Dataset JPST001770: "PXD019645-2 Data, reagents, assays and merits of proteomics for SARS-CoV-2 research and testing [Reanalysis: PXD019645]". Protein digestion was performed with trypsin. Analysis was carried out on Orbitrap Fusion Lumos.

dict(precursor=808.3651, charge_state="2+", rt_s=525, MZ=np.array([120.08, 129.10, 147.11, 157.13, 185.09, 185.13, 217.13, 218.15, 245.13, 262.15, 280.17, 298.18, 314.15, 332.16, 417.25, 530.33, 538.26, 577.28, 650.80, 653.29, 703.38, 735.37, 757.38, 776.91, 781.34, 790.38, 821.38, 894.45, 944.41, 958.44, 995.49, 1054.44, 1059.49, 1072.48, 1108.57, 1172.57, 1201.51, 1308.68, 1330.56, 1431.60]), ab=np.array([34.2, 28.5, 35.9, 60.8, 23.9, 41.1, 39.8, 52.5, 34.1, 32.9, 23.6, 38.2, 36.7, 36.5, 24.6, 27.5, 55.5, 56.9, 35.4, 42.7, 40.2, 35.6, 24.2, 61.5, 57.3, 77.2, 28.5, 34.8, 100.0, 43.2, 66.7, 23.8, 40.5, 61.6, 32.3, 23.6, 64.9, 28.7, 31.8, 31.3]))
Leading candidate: ALTEEQYQDFESR
Match confidence: 99%
Next best: none
Calculated mass: 1614.7162 Da
Mass error: -0.3 ppm
Bonds covered: 9 of 12
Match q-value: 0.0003
Interpreted peaks:
- 262.15: y2
- 538.26: y4
- 653.29: y5
- 781.34: y6
- 944.41: y7
- 1072.48: y8
- 1201.51: y9
- 1330.56: y10
- 1431.60: y11
- 185.13: b2
- 245.13: y2-NH3
- 157.13: a2
- 120.08: immonium F